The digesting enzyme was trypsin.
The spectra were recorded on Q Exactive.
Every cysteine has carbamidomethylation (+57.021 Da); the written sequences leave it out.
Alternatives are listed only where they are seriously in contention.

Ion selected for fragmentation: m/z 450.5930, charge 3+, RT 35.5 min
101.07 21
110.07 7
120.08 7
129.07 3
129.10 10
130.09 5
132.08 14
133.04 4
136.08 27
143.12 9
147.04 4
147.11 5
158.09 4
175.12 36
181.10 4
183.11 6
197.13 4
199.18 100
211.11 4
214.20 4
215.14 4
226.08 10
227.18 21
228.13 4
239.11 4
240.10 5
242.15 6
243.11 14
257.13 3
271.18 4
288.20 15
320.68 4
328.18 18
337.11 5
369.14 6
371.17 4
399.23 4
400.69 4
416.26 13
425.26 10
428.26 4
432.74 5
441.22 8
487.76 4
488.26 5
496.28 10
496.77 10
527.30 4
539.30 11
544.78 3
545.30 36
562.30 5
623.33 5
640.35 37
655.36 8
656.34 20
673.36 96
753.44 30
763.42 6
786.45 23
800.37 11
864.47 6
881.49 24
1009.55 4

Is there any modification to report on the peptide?
No reportable modification.

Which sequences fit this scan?
ILNQQLTNHIR
Match confidence: very high

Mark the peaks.
- y1, 175.12
- y2, 288.20
- y3, 425.26
- y4, 539.30
- y5, 640.35
- y5²⁺, 320.68
- y6, 753.44
- y7, 881.49
- y8, 1009.55
- y9²⁺, 562.30
- b2, 227.18
- y1-NH3, 158.09
- y2-NH3, 271.18
- y5-NH3, 623.33
- y7-NH3, 864.47
- y7-NH3²⁺, 432.74
- y8-H2O²⁺, 496.28
- y8-NH3²⁺, 496.77
- a2, 199.18
- internal LT-H2O, 197.13
- internal LT, 215.14
- internal LN, 228.13
- internal QL, 242.15
- internal NQ, 243.11
- internal QQ, 257.13
- internal NQQ, 371.17
- imm Q, 101.07
- imm H, 110.07

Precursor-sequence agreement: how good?
Theoretical m/z 450.5931; mass error -0.3 ppm.

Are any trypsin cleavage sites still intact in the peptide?
No missed cleavages.